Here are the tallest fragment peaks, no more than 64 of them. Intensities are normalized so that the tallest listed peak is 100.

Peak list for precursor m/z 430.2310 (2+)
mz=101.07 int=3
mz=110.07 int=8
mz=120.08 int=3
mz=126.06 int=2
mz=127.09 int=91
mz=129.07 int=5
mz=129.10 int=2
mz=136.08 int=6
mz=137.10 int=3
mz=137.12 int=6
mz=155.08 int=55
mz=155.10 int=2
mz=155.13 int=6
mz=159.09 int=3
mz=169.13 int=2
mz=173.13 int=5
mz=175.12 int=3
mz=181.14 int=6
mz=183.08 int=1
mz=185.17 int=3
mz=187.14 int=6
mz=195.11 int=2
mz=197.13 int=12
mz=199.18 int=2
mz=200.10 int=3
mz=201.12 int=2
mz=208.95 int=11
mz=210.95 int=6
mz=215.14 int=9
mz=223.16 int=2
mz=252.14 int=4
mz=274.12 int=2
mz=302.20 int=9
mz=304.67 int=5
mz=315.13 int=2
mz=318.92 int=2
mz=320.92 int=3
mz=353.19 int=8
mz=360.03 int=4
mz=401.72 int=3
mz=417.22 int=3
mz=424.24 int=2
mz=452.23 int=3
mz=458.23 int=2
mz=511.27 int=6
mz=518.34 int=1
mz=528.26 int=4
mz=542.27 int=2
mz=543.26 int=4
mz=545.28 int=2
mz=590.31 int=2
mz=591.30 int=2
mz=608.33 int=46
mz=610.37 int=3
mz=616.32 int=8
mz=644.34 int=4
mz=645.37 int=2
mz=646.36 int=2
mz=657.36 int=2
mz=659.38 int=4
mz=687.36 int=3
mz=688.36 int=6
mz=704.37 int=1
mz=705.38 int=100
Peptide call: GPPPSWGR(+6.02)
Estimated confidence: very strong
Alternatives: none
PTMs: a heavy SILAC label on R8 | Molecular formula: C33[13C]6H56N12O10 | Cleavages seen: 6 of 7 | Measured neutral mass: 858.447 Da | Order taken from the database: W6-G7
Matched peaks:
  127.09 a2
  155.08 b2
  159.09 imm W
  181.14 y1
  195.11 int(PP)
  252.14 b3
  304.67 y5++
  353.19 y6++
  401.72 y7++
  424.24 y3
  511.27 y4
  590.31 y5-H2O
  591.30 y5-NH3
  608.33 y5
  687.36 y6-H2O
  688.36 y6-NH3
  705.38 y6

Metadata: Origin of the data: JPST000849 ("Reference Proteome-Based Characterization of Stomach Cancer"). The material is from Homo sapiens. Proteolysis was carried out with trypsin. For these measurements the instrument was Q Exactive and fragmentation was done by HCD.